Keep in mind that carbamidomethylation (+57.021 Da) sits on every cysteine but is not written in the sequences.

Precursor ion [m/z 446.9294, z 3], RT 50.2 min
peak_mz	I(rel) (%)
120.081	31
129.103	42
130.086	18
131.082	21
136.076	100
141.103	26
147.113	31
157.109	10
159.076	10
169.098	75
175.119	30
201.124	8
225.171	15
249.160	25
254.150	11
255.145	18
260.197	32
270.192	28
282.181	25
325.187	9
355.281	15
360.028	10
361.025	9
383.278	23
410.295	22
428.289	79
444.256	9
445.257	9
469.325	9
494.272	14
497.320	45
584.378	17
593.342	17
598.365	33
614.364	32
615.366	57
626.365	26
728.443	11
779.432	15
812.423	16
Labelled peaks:
  129.103 y1-18
  130.086 y1-17
  147.113 y1
  249.160 b4(2+)
  254.150 internal-GVP
  260.197 y2
  270.192 b2
  282.181 internal-PAI
  325.187 internal-GVPA
  355.281 a3
  383.278 b3
  428.289 y4
  469.325 a4
  497.320 b4
  584.378 y6
  598.365 a5
  626.365 b5
  812.423 b7
Putative peptide: RLLNEEGVPAIK (0.99)
Modifications: none
Share of listed intensity explained: 47%
Backbone bonds with an ion: 9 of 11
Observed mass: 1337.766 Da

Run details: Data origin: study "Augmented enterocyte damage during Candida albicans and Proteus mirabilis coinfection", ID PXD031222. Species listed for the study: Candida albicans and Proteus mirabilis HI4320. Conditions of this sample: strain: HI4320; medium: KBM cell culture medium; treatment: none (unconditioned medium); time: 5 h. The digestion used trypsin. The mass spectrometer used for acquisition was Q Exactive HF.